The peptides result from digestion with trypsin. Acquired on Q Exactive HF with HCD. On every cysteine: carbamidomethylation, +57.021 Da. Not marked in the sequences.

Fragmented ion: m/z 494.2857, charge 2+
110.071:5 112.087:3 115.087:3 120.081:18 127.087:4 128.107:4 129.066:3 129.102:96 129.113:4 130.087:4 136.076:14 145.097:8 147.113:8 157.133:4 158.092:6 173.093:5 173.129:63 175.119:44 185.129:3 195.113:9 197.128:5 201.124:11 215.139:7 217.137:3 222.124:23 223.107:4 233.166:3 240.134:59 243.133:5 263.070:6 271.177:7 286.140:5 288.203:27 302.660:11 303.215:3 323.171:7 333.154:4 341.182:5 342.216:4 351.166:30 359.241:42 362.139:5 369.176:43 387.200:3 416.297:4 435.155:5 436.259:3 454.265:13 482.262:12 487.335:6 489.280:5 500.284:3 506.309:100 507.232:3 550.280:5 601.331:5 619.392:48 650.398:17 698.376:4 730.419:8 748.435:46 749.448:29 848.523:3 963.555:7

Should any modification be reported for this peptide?
Yes; cyclisation to pyroglutamate on the N-terminus.

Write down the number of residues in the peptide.
8 amino acid residues.

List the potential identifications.
[-17.0265]-QKEIFALR
Conf.: 0.99

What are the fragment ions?
506.309 y4, 240.134 b2, 619.392 y5, 748.435 y6, 175.119 y1, 369.176 b3, 359.241 y3, 351.166 b3-H2O, 288.203 y2, 222.124 b2-H2O, 120.081 Imm-F, 454.265 a4, 482.262 b4, 730.419 y6-H2O, 215.139 int EI-CO, 271.177 y2-NH3, 158.092 y1-NH3, 243.133 int EI, 341.182 a3, 489.280 y4-NH3, 223.107 b2-NH3, 342.216 y3-NH3, 129.113 Imm-R, 157.133 int AL-CO, 112.087 Imm-R-NH3, 185.129 int AL

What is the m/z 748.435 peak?
For m/z 748.435, the assignment is y6: the last 6 residues (EIFALR), charge 1+.